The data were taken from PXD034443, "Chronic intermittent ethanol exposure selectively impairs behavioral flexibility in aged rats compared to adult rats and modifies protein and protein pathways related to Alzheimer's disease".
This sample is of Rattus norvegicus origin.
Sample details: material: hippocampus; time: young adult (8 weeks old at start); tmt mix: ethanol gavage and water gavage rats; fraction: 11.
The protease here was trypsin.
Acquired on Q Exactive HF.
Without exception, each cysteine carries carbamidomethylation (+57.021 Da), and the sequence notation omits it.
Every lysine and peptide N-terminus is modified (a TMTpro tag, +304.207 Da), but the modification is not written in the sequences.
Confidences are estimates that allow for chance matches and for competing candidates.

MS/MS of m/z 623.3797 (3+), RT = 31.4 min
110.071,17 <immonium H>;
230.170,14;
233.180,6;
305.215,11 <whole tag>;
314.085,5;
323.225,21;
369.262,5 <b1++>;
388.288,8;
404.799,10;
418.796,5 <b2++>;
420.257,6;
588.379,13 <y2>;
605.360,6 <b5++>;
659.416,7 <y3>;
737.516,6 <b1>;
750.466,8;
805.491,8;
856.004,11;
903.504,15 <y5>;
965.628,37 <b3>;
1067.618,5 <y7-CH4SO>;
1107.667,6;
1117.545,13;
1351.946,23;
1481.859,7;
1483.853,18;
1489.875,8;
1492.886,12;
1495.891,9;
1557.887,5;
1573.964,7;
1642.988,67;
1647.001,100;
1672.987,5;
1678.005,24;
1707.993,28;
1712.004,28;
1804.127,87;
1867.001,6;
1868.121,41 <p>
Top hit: KVEPM(+15.99)AHK
Estimated confidence: 99%
PTMs: oxidation on M5
Monoisotopic mass: 1867.1171 Da
Error: +0.1 ppm
Matched intensity: 23%
Bond coverage: 5 of 7
Neutral mass: 1867.117 Da
Residues whose order the peaks leave open: P4-M5, H7-K8